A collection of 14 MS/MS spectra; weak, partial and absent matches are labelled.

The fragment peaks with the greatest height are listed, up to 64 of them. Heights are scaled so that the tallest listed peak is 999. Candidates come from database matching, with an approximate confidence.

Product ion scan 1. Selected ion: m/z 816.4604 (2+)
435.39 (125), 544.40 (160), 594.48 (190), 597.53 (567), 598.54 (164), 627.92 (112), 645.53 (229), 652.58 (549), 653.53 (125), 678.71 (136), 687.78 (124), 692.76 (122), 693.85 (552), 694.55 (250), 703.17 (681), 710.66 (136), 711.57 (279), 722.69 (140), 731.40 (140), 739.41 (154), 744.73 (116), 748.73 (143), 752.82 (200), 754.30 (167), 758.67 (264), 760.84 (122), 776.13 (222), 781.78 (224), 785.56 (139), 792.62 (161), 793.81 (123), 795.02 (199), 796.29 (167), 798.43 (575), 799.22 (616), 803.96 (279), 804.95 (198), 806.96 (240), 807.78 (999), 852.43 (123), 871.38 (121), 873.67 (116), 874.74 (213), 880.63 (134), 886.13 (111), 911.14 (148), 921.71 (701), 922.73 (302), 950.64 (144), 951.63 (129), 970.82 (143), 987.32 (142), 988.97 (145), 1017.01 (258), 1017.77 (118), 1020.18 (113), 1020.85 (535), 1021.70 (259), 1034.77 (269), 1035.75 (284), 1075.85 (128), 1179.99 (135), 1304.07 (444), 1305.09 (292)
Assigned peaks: y5 = 544.40 | y6 = 645.53 | y7 = 758.67 | y8 = 921.71 | y9 = 1020.85 | y12 = 1304.07 | y12(2+) = 652.58 | y13(2+) = 703.17 | b7 = 711.57 | b8 = 874.74 | b6-18 = 594.48 | b7-17 = 694.55 | parent-18(2+) = 807.78 | y8 isotope = 922.73 | y9 isotope = 1021.70 | y12 isotope = 1305.09
Proposed peptide: LNTPSVVYITNLAAR
Confidence in the match: 99%
Modified residues: none | Cleavages seen: 7 of 14

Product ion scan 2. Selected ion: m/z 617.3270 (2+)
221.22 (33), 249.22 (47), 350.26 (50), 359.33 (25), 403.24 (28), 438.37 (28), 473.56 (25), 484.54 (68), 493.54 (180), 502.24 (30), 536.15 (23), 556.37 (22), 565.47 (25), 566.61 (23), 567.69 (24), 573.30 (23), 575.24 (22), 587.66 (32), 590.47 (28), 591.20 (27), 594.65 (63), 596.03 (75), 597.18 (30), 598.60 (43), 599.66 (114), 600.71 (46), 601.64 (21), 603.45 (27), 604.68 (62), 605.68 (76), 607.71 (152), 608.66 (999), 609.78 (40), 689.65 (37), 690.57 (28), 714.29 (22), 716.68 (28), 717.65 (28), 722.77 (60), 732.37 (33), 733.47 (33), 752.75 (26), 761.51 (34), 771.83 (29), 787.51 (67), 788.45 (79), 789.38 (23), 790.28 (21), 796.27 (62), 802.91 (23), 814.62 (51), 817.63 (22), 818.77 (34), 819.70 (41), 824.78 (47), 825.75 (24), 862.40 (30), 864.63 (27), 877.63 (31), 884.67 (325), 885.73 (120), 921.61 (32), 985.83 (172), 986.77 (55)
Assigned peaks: y3 = 359.33 | y7 = 787.51 | y8 = 884.67 | y9(2+) = 493.54 | b2 = 249.22 | b3 = 350.26 | a2 = 221.22 | parent-18(2+) = 608.66 | y8 isotope = 885.73
Proposed peptide: TFTPDAEILAR
Confidence in the match: 90%
Modified residues: none | Cleavages seen: 4 of 10

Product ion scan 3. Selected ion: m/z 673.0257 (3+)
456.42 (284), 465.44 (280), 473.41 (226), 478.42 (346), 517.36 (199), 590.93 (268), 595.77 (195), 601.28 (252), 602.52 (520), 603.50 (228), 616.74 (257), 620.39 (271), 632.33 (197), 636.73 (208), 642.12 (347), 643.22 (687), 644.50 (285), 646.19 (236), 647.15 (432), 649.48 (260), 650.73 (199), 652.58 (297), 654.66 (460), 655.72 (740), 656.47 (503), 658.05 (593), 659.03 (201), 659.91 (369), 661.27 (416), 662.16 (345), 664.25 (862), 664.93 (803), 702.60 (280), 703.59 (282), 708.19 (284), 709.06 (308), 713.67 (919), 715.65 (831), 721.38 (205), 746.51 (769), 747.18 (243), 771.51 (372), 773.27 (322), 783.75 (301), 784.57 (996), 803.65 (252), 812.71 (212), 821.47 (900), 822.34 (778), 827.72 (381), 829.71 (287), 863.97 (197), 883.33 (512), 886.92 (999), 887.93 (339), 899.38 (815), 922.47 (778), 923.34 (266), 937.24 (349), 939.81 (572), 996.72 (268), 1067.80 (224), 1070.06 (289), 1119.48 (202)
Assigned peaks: y4 = 473.41 | y5 = 602.52 | y6 = 715.65 | y8(2+) = 465.44 | y12(2+) = 664.25 | y17(2+) = 899.38 | b5 = 478.42 | b12(2+) = 595.77 | b15(2+) = 773.27 | b17(2+) = 886.92 | b18(2+) = 922.47 | y5 isotope = 603.50
Proposed peptide: GYGVTPDAEVVTLLEQVAR
Confidence in the match: 90%
Modified residues: none | Cleavages seen: 10 of 18 | Protein: UspA domain-containing protein (SELMODRAFT_155902, D8RRV6)

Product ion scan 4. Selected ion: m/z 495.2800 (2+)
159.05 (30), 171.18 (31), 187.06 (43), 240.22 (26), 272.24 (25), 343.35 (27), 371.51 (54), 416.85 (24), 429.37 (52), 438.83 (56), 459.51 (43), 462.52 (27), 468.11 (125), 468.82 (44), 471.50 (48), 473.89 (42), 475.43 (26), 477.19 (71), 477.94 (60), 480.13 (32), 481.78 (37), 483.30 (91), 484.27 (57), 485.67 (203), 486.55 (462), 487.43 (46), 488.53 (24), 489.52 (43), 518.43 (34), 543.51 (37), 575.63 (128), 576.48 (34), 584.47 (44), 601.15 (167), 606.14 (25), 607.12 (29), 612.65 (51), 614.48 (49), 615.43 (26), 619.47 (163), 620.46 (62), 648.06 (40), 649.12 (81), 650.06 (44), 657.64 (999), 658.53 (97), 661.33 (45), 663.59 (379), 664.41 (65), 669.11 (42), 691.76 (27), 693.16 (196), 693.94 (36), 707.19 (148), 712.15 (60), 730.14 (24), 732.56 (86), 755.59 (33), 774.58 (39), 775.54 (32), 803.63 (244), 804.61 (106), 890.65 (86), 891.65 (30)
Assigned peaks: y4 = 518.43 | y5 = 619.47 | y6 = 732.56 | y7 = 803.63 | y8 = 890.65 | b3-18 = 240.22 | a4 = 343.35 | parent-18(2+) = 486.55 | y5 isotope = 620.46 | y7 isotope = 804.61 | y8 isotope = 891.65
Proposed peptide: VSALTEEIK
Confidence in the match: 99%
Modified residues: none | Cleavages seen: 5 of 8

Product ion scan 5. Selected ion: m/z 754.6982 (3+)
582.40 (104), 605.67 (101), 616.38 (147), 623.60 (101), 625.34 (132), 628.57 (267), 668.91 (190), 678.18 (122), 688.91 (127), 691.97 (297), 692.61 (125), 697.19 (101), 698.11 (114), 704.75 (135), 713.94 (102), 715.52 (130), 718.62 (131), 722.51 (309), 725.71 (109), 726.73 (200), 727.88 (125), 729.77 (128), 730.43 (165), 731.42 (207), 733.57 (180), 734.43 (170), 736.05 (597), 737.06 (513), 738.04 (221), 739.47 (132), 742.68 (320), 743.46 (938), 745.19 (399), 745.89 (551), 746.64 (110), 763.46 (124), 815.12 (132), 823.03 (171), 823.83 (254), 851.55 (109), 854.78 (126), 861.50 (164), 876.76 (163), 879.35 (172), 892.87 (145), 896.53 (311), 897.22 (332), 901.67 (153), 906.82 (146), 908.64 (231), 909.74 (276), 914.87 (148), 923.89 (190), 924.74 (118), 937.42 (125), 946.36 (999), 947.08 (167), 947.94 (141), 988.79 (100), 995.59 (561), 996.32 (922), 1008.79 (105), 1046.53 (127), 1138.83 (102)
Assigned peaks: y5 = 616.38 | y7 = 908.64 | y14(2+) = 823.03 | y15(2+) = 896.53 | y16(2+) = 946.36 | y17(2+) = 995.59 | b12(2+) = 628.57 | b15(2+) = 823.83 | y6 or y12(2+) = 745.19
Proposed peptide: NGTVVM[+15.9949]GVQHTDVYEQAIER
Confidence in the match: 90%
Modified residues: oxidation on M6 | Cleavages seen: 7 of 19 | Protein: Eukaryotic translation initiation factor 3 subunit E (SELMODRAFT_269977, D8TAX5)

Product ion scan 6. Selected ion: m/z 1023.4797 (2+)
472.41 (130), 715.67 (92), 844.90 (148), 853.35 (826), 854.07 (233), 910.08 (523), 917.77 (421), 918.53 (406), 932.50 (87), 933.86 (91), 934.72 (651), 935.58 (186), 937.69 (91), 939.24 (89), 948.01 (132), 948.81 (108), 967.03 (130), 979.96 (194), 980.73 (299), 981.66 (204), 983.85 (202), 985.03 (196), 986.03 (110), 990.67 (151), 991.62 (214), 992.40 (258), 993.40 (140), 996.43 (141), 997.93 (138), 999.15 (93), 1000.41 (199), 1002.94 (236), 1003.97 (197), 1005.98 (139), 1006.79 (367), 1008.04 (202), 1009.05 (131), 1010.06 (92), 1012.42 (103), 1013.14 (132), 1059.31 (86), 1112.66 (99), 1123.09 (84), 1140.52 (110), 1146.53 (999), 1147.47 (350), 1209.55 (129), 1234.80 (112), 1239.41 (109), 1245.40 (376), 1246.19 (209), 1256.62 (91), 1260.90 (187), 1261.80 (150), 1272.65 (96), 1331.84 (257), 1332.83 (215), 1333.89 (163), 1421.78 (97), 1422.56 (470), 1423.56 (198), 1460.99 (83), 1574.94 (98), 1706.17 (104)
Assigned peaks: y4 = 472.41 | y15(2+) = 853.35 | b9-18 = 1012.42
Proposed peptide: VELPYIADENADEDPEVK
Confidence in the match: 60%
Lower-ranked matches: none of these (prob. 40%)

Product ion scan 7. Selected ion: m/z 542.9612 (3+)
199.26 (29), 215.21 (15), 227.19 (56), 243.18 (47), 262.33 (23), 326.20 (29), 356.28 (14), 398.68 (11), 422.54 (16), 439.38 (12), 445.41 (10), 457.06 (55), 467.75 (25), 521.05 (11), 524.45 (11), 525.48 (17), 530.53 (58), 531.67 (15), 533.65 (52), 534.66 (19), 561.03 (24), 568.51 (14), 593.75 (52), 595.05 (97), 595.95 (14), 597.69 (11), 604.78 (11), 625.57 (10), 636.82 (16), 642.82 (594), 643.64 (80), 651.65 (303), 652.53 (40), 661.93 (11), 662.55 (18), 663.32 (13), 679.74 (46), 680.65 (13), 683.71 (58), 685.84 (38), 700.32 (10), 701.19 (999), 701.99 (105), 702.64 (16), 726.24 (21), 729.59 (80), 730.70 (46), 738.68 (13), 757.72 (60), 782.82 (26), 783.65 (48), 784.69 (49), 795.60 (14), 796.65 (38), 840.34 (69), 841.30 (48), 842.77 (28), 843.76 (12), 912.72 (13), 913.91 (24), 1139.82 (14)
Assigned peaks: y2 = 262.33 | y9(2+) = 530.53 | y10(2+) = 595.05 | y11(2+) = 651.65 | y12(2+) = 701.19 | y12(3+) = 467.75 | y13(2+) = 757.72 | b2 = 227.19 | b3 = 326.20 | b12(2+) = 683.71 | a2 = 199.26
Proposed peptide: ILVIEGLHPMFDSR
Confidence in the match: 99%
Modified residues: none | Cleavages seen: 6 of 13

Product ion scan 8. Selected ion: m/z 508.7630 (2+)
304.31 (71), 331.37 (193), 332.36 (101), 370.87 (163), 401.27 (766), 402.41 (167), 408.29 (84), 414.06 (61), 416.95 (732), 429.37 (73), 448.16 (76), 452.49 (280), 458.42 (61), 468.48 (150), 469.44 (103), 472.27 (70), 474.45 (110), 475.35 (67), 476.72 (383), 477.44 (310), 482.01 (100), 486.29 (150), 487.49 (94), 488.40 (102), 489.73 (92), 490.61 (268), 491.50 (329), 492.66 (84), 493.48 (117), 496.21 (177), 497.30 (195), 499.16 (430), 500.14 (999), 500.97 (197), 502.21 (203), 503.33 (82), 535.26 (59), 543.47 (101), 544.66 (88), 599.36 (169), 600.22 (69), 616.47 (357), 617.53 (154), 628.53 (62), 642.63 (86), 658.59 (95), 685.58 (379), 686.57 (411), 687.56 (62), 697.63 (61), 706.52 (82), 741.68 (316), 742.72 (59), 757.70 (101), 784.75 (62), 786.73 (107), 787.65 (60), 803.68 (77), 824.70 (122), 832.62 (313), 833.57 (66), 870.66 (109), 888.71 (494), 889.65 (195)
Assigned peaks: y3 = 401.27 | y5 = 628.53 | y6 = 685.58 | y7 = 832.62 | y7(2+) = 416.95 | y8(2+) = 452.49 | b6 = 616.47 | b5-17 = 486.29 | b6-17 = 599.36 | parent-18(2+) = 500.14 | y3 isotope = 402.41 | b6-17 isotope = 600.22 | b6 isotope = 617.53 | y7 isotope = 833.57
Proposed peptide: LAM[+15.9949]GNIPER
Confidence in the match: 99%
Modified residues: oxidation on M3 | Cleavages seen: 5 of 8

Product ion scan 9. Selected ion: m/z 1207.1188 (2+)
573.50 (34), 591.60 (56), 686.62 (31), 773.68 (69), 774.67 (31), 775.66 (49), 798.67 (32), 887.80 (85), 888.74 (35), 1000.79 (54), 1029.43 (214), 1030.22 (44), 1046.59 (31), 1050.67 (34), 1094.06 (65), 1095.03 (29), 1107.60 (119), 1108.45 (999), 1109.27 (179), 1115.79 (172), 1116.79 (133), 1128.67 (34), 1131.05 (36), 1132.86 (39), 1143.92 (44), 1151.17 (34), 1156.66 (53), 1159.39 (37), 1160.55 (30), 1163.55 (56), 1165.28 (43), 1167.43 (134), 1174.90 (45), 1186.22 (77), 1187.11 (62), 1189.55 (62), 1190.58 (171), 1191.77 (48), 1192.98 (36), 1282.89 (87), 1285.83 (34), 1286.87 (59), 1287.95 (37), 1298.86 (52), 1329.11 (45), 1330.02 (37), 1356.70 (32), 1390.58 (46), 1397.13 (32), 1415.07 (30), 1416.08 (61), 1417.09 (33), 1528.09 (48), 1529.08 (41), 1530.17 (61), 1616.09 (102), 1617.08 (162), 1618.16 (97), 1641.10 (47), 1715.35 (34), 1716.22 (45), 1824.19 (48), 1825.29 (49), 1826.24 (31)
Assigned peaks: y5 = 573.50 | y6 = 686.62 | y7 = 773.68 | y8 = 887.80 | y9 = 1000.79 | y10 = 1115.79 | y12 = 1285.83 | y13 = 1415.07 | y15 = 1616.09 | b9 = 798.67 | b12 = 1128.67 | b14 = 1298.86 | b17 = 1641.10 | b19-17 = 1824.19 | y7 isotope = 774.67 | y8 isotope = 888.74 | y10 isotope = 1116.79 | b19-17 isotope = 1825.29
Proposed peptide: AILSEGGAVSNEGIDLNSLNVGQR
Confidence in the match: 90%
Modified residues: none | Cleavages seen: 9 of 23

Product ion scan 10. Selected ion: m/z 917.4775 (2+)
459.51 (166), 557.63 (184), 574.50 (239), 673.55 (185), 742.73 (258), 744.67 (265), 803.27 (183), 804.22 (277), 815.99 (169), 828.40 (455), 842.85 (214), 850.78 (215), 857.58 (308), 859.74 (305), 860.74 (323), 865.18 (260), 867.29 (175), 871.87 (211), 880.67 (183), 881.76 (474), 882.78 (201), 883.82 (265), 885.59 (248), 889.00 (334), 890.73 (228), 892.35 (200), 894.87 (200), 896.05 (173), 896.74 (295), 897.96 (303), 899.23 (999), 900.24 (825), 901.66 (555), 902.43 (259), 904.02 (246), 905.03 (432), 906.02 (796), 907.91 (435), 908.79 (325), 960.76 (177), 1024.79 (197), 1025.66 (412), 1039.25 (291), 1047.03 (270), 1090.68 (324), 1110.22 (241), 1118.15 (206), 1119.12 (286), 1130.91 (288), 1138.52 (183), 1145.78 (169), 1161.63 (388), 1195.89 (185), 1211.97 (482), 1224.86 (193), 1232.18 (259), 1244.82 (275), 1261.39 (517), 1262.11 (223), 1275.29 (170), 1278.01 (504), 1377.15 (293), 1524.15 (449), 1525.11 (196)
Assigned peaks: y4 = 459.51 | y5 = 574.50 | y6 = 673.55 | y7 = 744.67 | y8 = 857.58 | y11 = 1130.91 | y12 = 1278.01 | y13 = 1377.15 | y14 = 1524.15 | y16(2+) = 860.74 | b5 = 557.63 | b10 = 1090.68 | b11 = 1161.63 | b9-17 = 960.76 | y14 isotope = 1525.11
Proposed peptide: NPVFVM[+15.9949]SDALAVDALQK
Confidence in the match: 99%
Modified residues: oxidation on M6 | Cleavages seen: 10 of 16 | Protein: CBS domain-containing protein (SELMODRAFT_149040, D8RQF3)

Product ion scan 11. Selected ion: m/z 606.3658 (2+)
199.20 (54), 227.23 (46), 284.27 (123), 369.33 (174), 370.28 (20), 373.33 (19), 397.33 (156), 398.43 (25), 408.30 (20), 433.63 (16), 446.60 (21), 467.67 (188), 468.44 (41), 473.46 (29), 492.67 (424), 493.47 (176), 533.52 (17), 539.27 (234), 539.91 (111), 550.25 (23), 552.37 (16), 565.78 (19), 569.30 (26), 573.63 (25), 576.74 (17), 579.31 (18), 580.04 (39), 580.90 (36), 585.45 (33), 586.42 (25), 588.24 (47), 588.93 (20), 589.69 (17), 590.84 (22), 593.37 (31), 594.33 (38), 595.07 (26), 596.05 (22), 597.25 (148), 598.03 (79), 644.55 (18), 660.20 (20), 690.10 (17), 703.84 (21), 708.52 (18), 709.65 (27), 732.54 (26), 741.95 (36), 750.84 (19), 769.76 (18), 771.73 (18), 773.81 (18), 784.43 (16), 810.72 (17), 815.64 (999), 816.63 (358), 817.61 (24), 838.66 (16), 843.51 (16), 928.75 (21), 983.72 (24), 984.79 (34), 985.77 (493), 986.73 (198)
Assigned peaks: y7 = 815.64 | y9 = 985.77 | b2 = 227.23 | b3 = 284.27 | b4 = 397.33 | a2 = 199.20 | a4 = 369.33 | parent-18(2+) = 597.25 | b4 isotope = 398.43 | y7 isotope = 816.63 | y9 isotope = 986.73
Proposed peptide: LIGLPIETVEK
Confidence in the match: 85%
Lower-ranked matches: none of these (prob. 15%)
Modified residues: none | Cleavages seen: 3 of 10

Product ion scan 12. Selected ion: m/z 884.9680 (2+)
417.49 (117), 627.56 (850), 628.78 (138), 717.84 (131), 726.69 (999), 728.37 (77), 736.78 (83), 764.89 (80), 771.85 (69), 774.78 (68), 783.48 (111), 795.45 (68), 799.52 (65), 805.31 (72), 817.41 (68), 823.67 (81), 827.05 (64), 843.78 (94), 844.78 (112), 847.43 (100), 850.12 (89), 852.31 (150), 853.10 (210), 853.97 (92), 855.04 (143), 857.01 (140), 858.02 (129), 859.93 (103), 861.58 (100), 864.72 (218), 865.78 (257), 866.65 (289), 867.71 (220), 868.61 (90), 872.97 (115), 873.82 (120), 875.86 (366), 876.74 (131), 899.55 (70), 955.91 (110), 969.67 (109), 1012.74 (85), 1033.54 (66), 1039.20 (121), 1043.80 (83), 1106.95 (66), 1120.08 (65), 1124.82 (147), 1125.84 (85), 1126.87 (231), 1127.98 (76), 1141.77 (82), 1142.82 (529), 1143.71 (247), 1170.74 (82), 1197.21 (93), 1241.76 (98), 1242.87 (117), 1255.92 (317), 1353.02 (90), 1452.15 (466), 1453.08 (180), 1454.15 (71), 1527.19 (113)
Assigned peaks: y3 = 417.49 | y5 = 627.56 | y6 = 726.69 | y8 = 955.91 | y10 = 1126.87 | y11 = 1255.92 | y13 = 1452.15 | b10 = 1043.80 | b11 = 1142.82 | b13 = 1353.02 | b11-18 = 1124.82 | parent-18(2+) = 875.86 | b11-18 isotope = 1125.84 | y10 isotope = 1127.98 | b11 isotope = 1143.71 | y13 isotope = 1453.08
Proposed peptide: M[+15.9949]GLPVEGNTQVPIIER
Confidence in the match: 90%
Modified residues: oxidation on M1 | Cleavages seen: 7 of 15

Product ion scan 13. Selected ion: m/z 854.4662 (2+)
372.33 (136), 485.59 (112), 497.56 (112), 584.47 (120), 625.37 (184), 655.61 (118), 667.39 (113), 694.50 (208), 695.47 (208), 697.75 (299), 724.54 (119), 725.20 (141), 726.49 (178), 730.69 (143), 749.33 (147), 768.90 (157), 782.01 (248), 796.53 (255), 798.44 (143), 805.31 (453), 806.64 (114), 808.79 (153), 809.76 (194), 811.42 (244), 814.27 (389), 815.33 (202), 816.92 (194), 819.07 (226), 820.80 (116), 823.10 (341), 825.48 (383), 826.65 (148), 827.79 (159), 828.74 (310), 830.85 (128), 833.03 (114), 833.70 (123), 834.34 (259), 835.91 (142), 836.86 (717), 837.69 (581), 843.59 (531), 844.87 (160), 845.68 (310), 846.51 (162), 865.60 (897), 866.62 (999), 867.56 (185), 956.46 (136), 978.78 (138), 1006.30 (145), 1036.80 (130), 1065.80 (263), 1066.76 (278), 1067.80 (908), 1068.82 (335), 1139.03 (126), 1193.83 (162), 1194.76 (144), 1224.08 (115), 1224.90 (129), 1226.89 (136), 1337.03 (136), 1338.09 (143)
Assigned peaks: y3 = 372.33 | y5 = 584.47 | y6 = 655.61 | y10 = 1067.80 | y16(2+) = 805.31 | b9 = 825.48 | parent-18(2+) = 845.68 | b9 isotope = 826.65 | y10 isotope = 1068.82
Proposed peptide: VPATNSAPSEVAVLPQK
Confidence in the match: 98%
Modified residues: none | Cleavages seen: 6 of 16

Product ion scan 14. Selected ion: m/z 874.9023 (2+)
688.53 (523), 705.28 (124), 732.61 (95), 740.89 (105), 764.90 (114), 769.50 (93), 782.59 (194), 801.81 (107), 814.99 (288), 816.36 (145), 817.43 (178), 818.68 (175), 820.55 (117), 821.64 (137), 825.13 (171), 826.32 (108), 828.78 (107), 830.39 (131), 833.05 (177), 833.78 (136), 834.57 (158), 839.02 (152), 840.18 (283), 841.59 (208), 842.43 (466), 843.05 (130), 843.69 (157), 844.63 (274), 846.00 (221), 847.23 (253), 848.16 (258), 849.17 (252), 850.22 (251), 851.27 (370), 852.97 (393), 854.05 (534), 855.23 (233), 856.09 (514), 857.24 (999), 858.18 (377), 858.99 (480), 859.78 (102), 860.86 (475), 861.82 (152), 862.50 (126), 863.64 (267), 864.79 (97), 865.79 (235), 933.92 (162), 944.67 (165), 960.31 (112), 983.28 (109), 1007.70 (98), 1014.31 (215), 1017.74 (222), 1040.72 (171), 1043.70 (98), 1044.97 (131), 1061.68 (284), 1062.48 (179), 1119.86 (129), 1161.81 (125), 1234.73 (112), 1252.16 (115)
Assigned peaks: y6 = 688.53 | y10 = 1017.74 | b7 = 732.61 | b11 = 1061.68 | b11-18 = 1043.70 | b11 isotope = 1062.48
Proposed peptide: GQTTQDTSGGQPEDISK
Confidence in the match: 90%
Modified residues: none | Cleavages seen: 2 of 16 | Protein: G-patch domain-containing protein (SELMODRAFT_80512, D8QX10)

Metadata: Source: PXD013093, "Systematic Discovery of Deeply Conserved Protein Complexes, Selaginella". Sample organism: Selaginella moellendorffii. The digesting enzyme was trypsin. Tandem mass spectra were obtained on Orbitrap Fusion Lumos. Low-resolution MS/MS; allow 0.5 m/z on fragment masses.